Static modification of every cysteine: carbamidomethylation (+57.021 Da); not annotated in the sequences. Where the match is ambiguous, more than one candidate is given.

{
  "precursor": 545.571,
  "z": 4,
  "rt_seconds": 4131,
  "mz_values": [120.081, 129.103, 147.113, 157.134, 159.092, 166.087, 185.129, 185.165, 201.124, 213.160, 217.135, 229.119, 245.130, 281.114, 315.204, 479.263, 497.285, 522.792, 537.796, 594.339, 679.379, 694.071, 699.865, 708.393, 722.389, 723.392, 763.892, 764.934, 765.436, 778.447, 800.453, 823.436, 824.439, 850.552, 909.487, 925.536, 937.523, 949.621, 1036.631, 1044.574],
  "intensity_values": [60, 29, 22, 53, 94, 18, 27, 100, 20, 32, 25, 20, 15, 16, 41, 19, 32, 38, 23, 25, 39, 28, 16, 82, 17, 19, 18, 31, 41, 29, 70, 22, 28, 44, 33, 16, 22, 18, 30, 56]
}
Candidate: VGIVRPITLWPFPDKAIEK
Estimated confidence: 90%
Other possibilities: none in contention
Calculated mass: 2178.2565 Da; Intensity explained: 30%; Backbone bonds with an ion: 5 of 18; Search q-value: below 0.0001; Stretches of unproven order: G2-L9, P11-F12, P13-E18
Peak annotations:
m/z 147.113: y1
m/z 800.453: y7
m/z 1044.574: y9
m/z 522.792: y9²⁺
m/z 694.071: y18³⁺
m/z 949.621: b9
m/z 129.103: a2
m/z 120.081: imm F
m/z 159.092: imm W

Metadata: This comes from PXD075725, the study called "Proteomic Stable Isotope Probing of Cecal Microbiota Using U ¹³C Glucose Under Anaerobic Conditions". Sample details: organism: mouse cecal microbiota; treatment: 100% U-13C glucose labelling; medium: deoxygenated M9 medium with 0.3 g/L sodium thioglycolate; setting: anaerobic incubation. The proteins underwent trypsin digestion. Which instrument and fragmentation? Orbitrap Fusion Lumos and HCD.